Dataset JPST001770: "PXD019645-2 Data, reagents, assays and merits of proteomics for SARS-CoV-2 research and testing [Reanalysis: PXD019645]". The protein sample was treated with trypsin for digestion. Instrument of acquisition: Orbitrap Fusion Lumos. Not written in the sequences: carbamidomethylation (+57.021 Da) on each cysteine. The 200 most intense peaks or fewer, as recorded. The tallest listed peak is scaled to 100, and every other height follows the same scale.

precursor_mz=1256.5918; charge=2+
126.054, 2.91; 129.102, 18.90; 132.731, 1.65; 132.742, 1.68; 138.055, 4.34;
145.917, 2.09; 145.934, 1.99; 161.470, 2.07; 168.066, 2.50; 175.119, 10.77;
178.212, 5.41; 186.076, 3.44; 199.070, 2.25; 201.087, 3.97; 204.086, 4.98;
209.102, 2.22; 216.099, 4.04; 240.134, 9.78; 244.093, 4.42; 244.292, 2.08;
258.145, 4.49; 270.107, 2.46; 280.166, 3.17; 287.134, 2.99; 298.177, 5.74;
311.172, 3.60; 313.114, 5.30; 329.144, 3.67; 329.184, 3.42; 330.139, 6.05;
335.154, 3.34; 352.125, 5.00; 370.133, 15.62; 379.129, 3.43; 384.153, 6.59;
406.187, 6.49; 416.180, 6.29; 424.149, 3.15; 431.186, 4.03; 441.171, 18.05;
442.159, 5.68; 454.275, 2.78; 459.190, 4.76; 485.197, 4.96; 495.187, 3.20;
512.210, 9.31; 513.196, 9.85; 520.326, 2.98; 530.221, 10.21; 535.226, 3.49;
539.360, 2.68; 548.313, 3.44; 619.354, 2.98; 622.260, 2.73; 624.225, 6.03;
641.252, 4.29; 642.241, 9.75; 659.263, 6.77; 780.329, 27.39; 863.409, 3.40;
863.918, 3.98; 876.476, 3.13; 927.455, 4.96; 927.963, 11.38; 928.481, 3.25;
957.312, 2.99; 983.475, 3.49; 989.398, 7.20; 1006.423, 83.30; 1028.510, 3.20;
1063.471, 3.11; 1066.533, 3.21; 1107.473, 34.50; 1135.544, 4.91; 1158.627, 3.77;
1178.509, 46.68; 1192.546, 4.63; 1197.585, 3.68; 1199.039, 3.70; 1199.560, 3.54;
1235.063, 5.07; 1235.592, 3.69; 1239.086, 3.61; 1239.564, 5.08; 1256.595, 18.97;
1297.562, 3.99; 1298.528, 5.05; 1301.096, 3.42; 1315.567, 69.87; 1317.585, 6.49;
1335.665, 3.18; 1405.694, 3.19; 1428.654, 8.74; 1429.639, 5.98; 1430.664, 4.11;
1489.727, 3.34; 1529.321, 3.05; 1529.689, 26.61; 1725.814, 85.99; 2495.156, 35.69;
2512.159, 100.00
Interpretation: ENSGAAEKPVTIHATPEGTSEACR
Confidence: confident
Mods: only the fixed ones | Chemical formula: C102H166N32O40S | Calculated mass: 2511.1660 Da | Precursor mass error: +1.2 ppm | Bond coverage: 17 of 23 | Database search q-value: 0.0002 | Residues whose order the peaks leave open: E1-N2, S3-A5, P9-V10, P16-E17, G18-T19
Annotation: 175.119 [y1], 201.087 [AE internal], 209.102 [HA internal], 216.099 [a2], 240.134 [EK-H2O internal], 244.093 [b2], 258.145 [EK internal], 280.166 [PVT-H2O internal], 287.134 [SGAA internal], 298.177 [PVT internal], 311.172 [AEK-H2O internal], 313.114 [b3-H2O], 329.144 [GAAE internal], 329.184 [AEK internal], 330.139 [NSGA internal], 335.154 [y2], 370.133 [b4-H2O], 406.187 [y3], 431.186 [a5], 441.171 [b5-H2O], 442.159 [b5-NH3], 459.190 [b5], 512.210 [b6-H2O], 513.196 [b6-NH3], 530.221 [b6], 535.226 [y4], 619.354 [PVTIHA internal], 622.260 [y5], 641.252 [b7-H2O], 642.241 [b7-NH3], 659.263 [b7], 780.329 [y7], 863.409 [y16^2+], 863.918 [y16^2+ 13C], 927.455 [y17^2+], 983.475 [b10], 989.398 [y9-NH3], 1006.423 [y9], 1107.473 [y10], 1178.509 [y11], 1256.595 [prec^2+], 1297.562 [y12-H2O], 1298.528 [y12-NH3], 1315.567 [y12], 1405.694 [b14], 1428.654 [y13], 1489.727 [b15-NH3], 1529.689 [y14], 1725.814 [y16], 2512.159 [prec]